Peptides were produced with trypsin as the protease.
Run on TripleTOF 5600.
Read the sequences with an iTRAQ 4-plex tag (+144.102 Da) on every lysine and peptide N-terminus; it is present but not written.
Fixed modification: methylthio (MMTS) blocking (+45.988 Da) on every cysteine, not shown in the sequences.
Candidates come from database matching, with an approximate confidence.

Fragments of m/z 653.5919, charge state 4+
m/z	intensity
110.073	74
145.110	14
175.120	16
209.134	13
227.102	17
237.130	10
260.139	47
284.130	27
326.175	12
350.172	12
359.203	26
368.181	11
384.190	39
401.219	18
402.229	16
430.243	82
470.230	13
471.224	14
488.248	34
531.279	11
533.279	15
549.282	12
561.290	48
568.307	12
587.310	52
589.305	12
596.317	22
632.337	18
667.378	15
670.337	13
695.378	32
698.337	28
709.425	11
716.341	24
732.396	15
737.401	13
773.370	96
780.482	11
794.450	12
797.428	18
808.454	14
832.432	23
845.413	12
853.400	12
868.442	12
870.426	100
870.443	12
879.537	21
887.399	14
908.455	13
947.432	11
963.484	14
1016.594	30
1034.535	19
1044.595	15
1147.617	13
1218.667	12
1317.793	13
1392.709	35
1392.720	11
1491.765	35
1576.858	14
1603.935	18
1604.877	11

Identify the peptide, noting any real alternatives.
1. DVAMHVAAARPEVIHPGEVSPER (99%)

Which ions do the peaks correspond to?
870.426: y8; 773.370: y7; 430.243: b3; 110.073: imm. H; 587.310: y5; 561.290: b4; 260.139: b1; 384.190: y3-NH3; 1491.765: b13; 488.248: y4; 698.337: b5; 359.203: b2; 401.219: y3; 632.337: b11^2; 227.102: PE internal; 175.120: y1; 145.110: cleaved tag; 471.224: y4-NH3; 470.230: y4-H2O; 737.401: b13-H2O^2; 350.172: y6-NH3^2; 868.442: b7; 853.400: y8-NH3; 1392.720: b12; 1604.877: b14

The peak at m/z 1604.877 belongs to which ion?
m/z 1604.877 corresponds to b14, i.e. the first 14 residues (DVAMHVAAARPEVI), charge 1+.

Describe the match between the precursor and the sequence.
Error -2.8 ppm vs. calculated m/z 653.5937.